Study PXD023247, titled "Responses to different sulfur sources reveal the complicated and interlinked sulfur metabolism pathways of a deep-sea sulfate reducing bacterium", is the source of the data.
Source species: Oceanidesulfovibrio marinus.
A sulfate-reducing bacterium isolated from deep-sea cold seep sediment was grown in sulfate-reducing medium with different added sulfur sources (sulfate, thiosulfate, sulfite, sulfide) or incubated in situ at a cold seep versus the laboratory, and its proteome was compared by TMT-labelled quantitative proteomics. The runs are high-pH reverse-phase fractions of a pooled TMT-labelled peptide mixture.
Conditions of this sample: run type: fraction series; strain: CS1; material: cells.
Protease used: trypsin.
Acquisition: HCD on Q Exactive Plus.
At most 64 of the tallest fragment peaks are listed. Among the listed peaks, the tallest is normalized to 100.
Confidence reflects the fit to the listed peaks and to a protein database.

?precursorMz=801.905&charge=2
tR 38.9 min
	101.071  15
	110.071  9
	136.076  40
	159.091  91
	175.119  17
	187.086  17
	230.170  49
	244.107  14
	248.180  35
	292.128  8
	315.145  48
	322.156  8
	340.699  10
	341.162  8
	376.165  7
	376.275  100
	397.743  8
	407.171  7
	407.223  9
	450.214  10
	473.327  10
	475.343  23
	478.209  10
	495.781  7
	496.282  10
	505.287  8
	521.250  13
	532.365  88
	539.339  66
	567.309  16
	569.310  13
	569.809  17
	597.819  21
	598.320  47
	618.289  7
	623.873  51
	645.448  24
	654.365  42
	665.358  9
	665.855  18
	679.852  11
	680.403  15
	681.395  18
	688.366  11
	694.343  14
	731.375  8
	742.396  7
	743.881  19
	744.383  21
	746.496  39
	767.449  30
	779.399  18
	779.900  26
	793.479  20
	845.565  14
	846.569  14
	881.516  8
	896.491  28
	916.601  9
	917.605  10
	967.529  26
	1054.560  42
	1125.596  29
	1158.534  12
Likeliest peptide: AGWYASAEIDYK[+229.1629]
Posterior probability: 0.99
Mods: a TMT 6/10/11-plex tag on K12 | Molecular formula: C72[13C]4H108N15[15N]O22 | Explained intensity: 43% | Bond coverage: 9 of 11 | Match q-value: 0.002 | Order not shown by the fragments: A1-W3
Marked peaks:
101.071: a_2
136.076: immonium Y
159.091: immonium W
230.170: cleaved tag
315.145: b_3
376.275: y_1
407.171: int(GWY)
450.214: a_4
478.209: b_4
539.339: y_2
654.365: y_3
767.449: y_4
896.491: y_5
967.529: y_6
1054.560: y_7
1125.596: y_8